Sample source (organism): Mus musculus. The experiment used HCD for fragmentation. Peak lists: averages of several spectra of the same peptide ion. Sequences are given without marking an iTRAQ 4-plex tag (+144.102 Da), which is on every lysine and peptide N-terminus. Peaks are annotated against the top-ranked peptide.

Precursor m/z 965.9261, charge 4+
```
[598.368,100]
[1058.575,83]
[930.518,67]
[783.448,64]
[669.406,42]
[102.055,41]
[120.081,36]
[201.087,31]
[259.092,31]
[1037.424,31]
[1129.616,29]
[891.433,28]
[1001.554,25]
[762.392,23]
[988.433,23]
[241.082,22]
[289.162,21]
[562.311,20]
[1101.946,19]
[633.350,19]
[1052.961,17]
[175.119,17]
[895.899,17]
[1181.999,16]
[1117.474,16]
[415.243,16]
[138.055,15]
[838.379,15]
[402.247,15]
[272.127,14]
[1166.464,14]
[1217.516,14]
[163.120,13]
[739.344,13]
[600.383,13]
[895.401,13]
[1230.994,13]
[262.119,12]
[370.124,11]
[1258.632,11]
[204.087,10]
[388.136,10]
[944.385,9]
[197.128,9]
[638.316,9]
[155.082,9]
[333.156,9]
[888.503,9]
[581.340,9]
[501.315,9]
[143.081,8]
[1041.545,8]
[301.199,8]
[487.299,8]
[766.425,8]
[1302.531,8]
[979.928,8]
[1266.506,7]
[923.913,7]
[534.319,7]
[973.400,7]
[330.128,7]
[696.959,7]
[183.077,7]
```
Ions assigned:
mz,ion
175.119,y1 +R
289.162,y2 +N
402.247,y3 +I
501.315,y4 +V
598.368,y5 +P
669.406,y6 +A
783.448,y7 +N
930.518,y8 +F
1001.554,y9 +A
1058.575,y10 +G
1129.616,y11 +A
301.199,b2 +GV
415.243,b3 +N
562.311,b4 +F
633.350,b5 +A
762.392,b6 +E
891.433,b7 +E
638.316,b10^2 +PMR
739.344,b12^2 +SD
944.385,b15^2 +S(ph)EN
1037.424,b17^2 +GE
1101.946,b18^2 +E
1166.464,b19^2 +E
1230.994,b20^2 +E
1266.506,b21^2 +A
581.340,y5-17
766.425,y7-17
1041.545,y10-17
838.379,b14-98^2
895.401,b15-98^2
923.913,b16-98^2
988.433,b17-98^2
1052.961,b18-98^2
1117.474,b19-98^2
1181.999,b20-98^2
1217.516,b21-98^2
534.319,a4
143.081,internal AA
183.077,internal AE-18
197.128,internal PV
201.087,internal AE
241.082,internal EE-18
259.092,internal EE
262.119,internal NF
272.127,internal EAA
330.128,internal AEE
333.156,internal NFA
370.124,internal EEE-18
388.136,internal EEE
102.055,immonium E
120.081,immonium F
895.899,b15-98^2+i
Proposed sequence: GVNFAEEPMRSDS(ph)ENGEEEEAAEAGAFNAPVINR (prob. 80%); else GVNFAEEPMRS(ph)DSENGEEEEAAEAGAFNAPVINR (prob. 15%)
Protein match: cAMP-dependent protein kinase type II-beta regulatory subunit (Prkar2b, P31324)